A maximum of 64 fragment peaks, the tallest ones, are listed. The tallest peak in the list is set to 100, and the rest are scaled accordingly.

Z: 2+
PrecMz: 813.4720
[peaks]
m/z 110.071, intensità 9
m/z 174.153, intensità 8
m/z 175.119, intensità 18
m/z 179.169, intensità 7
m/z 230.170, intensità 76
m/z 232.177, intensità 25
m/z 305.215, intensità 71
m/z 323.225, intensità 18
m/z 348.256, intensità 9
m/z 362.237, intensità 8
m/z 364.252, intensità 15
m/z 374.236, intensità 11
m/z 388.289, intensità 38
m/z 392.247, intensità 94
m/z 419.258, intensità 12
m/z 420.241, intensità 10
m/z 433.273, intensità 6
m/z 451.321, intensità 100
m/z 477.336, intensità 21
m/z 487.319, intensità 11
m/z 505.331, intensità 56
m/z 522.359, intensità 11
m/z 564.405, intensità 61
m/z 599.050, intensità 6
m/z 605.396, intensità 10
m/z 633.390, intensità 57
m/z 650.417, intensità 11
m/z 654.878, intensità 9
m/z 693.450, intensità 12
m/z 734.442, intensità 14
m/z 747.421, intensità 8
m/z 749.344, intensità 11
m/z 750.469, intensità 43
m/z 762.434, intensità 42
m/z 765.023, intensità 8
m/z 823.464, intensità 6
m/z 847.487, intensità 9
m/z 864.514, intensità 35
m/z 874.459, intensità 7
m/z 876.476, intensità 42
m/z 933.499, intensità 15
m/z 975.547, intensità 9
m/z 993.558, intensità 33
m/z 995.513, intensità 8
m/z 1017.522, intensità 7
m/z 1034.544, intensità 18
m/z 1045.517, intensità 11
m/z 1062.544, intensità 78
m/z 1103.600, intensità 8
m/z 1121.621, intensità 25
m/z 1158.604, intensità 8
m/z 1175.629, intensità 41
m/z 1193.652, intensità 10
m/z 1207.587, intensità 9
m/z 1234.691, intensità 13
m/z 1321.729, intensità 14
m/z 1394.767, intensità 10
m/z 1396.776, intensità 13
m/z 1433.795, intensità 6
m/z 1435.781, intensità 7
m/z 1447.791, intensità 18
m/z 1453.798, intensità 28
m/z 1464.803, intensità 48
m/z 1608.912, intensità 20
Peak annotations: intact tag 305.22, a1 364.25, b1 392.25, y1 451.32, a2 477.34, b2-H2O 487.32, b2 505.33, y2 564.41, a3 605.40, b3 633.39, y3 693.45, a4 734.44, y4 750.47, b4 762.43, y5-NH3 847.49, y5 864.51, b5 876.48, b6 933.50, y6-H2O 975.55, y6 993.56, a7 1034.54, b7-NH3 1045.52, b7 1062.54, y7-H2O 1103.60, y7 1121.62, b8-NH3 1158.60, b8 1175.63, y8 1234.69
Candidate: (tmtpro)-SIQENGELK(tmtpro)
Chance of being right: 99%
PTMs: a TMTpro tag on the N-terminus and a TMTpro tag on K9 | Formula: C58[13C]14H122N14[15N]4O23 | Intensity explained: 64% | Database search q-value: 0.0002 | Protein's organism: Mus musculus | Neutral mass: 1624.929 Da | Residues the ladder does not order: none

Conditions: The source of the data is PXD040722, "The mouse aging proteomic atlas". The sample was prepared from Mus musculus. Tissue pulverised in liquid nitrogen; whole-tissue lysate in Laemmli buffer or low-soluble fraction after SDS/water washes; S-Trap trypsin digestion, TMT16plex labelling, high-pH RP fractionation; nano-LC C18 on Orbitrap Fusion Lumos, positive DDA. Conditions of this sample: strain: C57BL/6J; genotype: wild type; mixed in run: ages 6, 15, 24 and 30 months. The protein sample was treated with trypsin for digestion. The instrument was Orbitrap Fusion Lumos.